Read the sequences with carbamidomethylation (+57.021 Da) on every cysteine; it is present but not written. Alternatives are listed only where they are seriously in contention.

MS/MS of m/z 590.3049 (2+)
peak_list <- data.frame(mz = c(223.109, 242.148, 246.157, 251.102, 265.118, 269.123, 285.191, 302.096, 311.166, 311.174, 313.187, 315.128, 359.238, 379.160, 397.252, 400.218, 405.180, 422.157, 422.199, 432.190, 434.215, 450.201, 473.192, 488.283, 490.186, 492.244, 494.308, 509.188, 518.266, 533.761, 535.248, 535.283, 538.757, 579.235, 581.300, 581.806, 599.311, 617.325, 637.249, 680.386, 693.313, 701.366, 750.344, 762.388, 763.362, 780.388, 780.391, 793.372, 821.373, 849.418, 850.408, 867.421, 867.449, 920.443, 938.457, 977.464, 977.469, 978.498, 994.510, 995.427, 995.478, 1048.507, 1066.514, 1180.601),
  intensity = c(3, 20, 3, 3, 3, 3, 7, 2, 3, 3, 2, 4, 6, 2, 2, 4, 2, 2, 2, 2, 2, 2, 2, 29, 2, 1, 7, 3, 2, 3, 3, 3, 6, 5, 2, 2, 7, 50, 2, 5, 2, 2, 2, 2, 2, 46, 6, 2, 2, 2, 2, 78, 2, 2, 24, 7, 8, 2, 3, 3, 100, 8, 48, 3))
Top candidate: LAGASYEEIAR
Estimated probability: 99%
Mods: none
Elemental formula: C51H82N14O18
Error: +1.8 ppm
Matched intensity: 83%
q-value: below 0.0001
From protein: Imidazolonepropionase (hutI, B8H2S2)
Species: Caulobacter vibrioides
Order taken from the database: A10-R11
Fragment ions: 223.109: SY-CO internal | 242.148: b(3)+ | 246.157: y(2)+ | 251.102: SY internal | 285.191: a(4)+ | 313.187: b(4)+ | 359.238: y(3)+ | 379.160: GASY internal | 400.218: b(5)+ | 422.157: YEE internal | 434.215: y(7)++ | 488.283: y(4)+ | 509.188: SYEE internal | 533.761: y(10)++ | 581.300: prec-H2O++ | 581.806: prec-H2O++ isotope | 599.311: y(5)-H2O+ | 617.325: y(5)+ | 763.362: y(6)-NH3+ | 780.388: y(6)+ | 793.372: a(8)+ | 821.373: b(8)+ | 867.421: y(7)+ | 920.443: y(8)-H2O+ | 938.457: y(8)+ | 977.469: y(9)-H2O+ | 995.478: y(9)+ | 1048.507: y(10)-H2O+ | 1066.514: y(10)+
Likely co-fragmented peptide: GEDAQWPHLK (2+, m/z 590.79): 302.096: b(3)+ | 494.308: y(4)+ | 680.386: y(5)+ | 994.510: y(8)+

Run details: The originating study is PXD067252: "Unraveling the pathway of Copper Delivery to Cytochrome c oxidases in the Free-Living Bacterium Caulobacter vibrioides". Origin (species): Caulobacter vibrioides NA1000. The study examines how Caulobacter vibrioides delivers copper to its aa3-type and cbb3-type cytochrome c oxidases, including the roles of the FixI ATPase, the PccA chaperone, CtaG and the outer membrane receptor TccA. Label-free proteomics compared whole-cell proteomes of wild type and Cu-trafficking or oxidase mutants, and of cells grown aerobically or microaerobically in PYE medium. Sample conditions: strain: NA1000; material: whole cells. Digestion of the proteins employed trypsin. Instrument of acquisition: timsTOF Pro.